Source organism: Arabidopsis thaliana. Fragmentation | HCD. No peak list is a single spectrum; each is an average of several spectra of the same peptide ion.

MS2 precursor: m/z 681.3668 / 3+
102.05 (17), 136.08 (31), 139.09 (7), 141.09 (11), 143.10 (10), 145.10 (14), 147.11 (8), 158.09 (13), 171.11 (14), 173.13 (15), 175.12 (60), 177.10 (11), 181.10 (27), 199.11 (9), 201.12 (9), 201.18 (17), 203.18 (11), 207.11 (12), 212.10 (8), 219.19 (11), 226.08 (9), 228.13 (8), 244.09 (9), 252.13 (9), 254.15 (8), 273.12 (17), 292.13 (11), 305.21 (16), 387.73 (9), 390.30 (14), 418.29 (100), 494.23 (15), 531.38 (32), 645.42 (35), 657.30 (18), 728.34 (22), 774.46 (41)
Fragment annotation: immonium E at 102.05, immonium Y at 136.08, y1-NH3 at 158.09, internal PT-CO at 171.11, internal SL-CO at 173.13, y1 at 175.12, internal PT-H2O at 181.10, internal PT at 199.11, internal SL at 201.12, internal NE-H2O at 226.08, internal IN at 228.13, internal NE at 244.09, y2-NH3 at 273.12, internal AYG at 292.13, cleaved tag at 305.21, a1 at 390.30, b1 at 418.29, y4 at 494.23, b2 at 531.38, b3 at 645.42, y5 at 657.30, y6 at 728.34, b4 at 774.46
ID: (+304.21)-IINEPTAASLAYGFDR (very strong, 99%)
Chemical formula: C85[13C]7H144N23[15N]O28
Calculated monoisotopic mass: 2041.0787 Da
Intensity explained: 79%
Backbone bonds with an ion: 8 of 15
Protein's organism: Arabidopsis thaliana
Order not fixed by the main ion series: P5-L10, G13-D15